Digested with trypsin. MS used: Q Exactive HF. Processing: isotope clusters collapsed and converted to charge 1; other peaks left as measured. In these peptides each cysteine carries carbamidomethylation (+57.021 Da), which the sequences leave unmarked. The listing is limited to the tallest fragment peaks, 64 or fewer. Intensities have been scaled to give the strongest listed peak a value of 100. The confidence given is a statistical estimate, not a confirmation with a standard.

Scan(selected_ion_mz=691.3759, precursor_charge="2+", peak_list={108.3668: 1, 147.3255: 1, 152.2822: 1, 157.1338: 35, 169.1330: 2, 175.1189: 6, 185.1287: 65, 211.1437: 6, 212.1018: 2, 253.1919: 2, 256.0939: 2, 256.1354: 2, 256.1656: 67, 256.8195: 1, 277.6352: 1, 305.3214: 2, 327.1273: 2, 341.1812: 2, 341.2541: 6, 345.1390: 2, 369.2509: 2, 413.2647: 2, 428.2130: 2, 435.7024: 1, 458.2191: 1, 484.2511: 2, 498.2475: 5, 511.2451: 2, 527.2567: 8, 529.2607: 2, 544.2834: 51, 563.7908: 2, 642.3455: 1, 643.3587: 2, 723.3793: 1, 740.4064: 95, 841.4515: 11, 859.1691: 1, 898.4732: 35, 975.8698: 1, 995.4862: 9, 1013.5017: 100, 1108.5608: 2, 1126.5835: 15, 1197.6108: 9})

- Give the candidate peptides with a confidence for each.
  ALALN(+0.98)GTPVPNSAR [0.99]

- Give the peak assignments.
  1013.5017 = y10 | 740.4064 = y7 | 256.1656 = b3 | 185.1287 = b2 | 544.2834 = y5 | 157.1338 = a2 | 898.4732 = y9 | 1126.5835 = y11 | 841.4515 = y8 | 1197.6108 = y12 | 995.4862 = y10-H2O | 527.2567 = y5-NH3 | 175.1189 = y1 | 341.2541 = a4 | 498.2475 = y10-H2O++ | 212.1018 = int. PN | 369.2509 = b4 | 563.7908 = y11++ | 642.3455 = b7 | 723.3793 = y7-NH3